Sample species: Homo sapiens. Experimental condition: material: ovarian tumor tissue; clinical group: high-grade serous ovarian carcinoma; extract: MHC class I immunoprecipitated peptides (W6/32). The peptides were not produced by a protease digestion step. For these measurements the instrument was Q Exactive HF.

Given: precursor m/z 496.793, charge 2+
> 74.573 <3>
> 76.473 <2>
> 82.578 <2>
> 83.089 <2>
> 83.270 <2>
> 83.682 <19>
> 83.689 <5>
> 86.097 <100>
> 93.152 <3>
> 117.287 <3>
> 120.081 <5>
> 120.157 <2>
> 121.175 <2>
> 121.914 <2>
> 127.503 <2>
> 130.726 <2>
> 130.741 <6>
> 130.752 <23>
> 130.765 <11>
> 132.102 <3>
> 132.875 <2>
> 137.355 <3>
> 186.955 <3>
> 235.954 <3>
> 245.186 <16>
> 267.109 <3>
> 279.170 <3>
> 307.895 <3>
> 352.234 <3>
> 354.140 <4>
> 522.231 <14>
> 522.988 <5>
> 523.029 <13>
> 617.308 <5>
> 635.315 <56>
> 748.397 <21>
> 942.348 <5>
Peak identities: 86.097: immonium L/I, 132.102: y1, 245.186: y2, 267.109: b2, 354.140: b3, 522.231: b5, 617.308: b6-H2O, 635.315: b6, 748.397: b7
Putative peptide: HESPALILL
Match probability: 99%
Intensity explained: 62% | Bonds covered: 6 of 8 | Measured neutral mass: 991.571 Da